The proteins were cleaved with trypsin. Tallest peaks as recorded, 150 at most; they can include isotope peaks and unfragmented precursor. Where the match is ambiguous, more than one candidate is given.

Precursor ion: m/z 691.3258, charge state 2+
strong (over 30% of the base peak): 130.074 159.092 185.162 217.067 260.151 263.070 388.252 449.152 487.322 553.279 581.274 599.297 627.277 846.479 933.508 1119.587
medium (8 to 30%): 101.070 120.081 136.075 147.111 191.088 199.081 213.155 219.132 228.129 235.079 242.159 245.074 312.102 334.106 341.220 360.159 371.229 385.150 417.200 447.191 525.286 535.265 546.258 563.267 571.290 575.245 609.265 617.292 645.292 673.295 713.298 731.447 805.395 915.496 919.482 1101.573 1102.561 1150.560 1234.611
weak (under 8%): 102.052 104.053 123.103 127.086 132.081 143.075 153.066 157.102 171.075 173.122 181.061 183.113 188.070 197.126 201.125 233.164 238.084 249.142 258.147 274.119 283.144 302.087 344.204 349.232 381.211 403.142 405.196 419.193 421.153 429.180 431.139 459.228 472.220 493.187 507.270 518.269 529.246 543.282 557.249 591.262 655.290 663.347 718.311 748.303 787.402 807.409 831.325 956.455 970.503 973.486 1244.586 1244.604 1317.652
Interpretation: M[Oxidation]DWSDMLVQLK (confidence 0.99)
Mods: oxidation on M1 | Chemical formula: C60H96N14O19S2 | Monoisotopic mass: 1380.6418 Da | Error: -3.4 ppm | Cleavages seen: 8 of 10 | Measured neutral mass: 1380.637 Da | Residues the ladder does not order: M6-L7, Q9-L10
Fragment annotation:
101.070  imm. Q
104.053  imm. M
147.111  y1
159.092  imm. W
235.079  a2
263.070  b2
334.106  internal-SDM
341.220  internal-LVQ
360.159  internal-DML
371.229  y3-NH3
385.150  b3-CH4SO
388.252  y3
421.153  a3
431.139  b3-H2O
447.191  internal-SDML
449.152  b3
459.228  internal-DMLV
487.322  y4
731.447  y6
846.479  y7
915.496  y8-H2O
933.508  y8
1101.573  y9-H2O
1102.561  y9-NH3
1119.587  y9
1234.611  y10